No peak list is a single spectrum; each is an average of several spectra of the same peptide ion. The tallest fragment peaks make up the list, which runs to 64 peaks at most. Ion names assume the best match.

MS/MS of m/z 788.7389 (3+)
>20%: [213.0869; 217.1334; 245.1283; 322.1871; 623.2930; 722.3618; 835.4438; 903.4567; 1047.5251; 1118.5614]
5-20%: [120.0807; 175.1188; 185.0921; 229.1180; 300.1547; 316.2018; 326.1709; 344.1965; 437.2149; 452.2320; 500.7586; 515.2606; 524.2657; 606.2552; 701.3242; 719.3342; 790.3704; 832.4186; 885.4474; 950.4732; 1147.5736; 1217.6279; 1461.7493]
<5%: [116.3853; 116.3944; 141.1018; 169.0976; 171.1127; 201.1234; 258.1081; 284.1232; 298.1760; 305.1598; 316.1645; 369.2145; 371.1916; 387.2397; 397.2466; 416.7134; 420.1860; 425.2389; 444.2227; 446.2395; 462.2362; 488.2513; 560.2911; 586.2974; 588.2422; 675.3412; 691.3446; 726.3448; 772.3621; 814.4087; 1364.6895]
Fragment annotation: 175.1188 is y1 | 322.1871 is y2 | 437.2149 is y3 | 623.2930 is y4 | 722.3618 is y5 | 835.4438 is y6 | 950.4732 is y7 | 1047.5251 is y8 | 524.2657 is y8(2+) | 1118.5614 is y9 | 1217.6279 is y10 | 1364.6895 is y11 | 1461.7493 is y12 | 229.1180 is b2 | 300.1547 is b3 | 371.1916 is b4 | 719.3342 is b8 | 832.4186 is b9 | 903.4567 is b10 | 1147.5736 is b12 | 305.1598 is y2-NH3 | 420.1860 is y3-NH3 | 701.3242 is b8-H2O | 814.4087 is b9-H2O | 885.4474 is b10-H2O | 201.1234 is a2 | 691.3446 is a8 | 141.1018 is internal AP-CO | 169.0976 is internal AP | 171.1127 is internal VA | 185.0921 is internal PD-CO | 213.0869 is internal PD | 217.1334 is internal PF-CO | 245.1283 is internal PF | 258.1081 is internal DAA | 284.1232 is internal APD | 316.1645 is internal APF | 326.1709 is internal PDI | 344.1965 is internal PFV | 425.2389 is internal PDIV | 726.3448 is internal PDIVWD | 120.0807 is immonium F
Candidates, best first:
- IDAASGGFLAPFVAPDIVWDFR | 0.99
PTMs: none; Monoisotopic mass: 2363.1950 Da

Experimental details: Taxon: Escherichia coli. Ion dissociation was performed by HCD.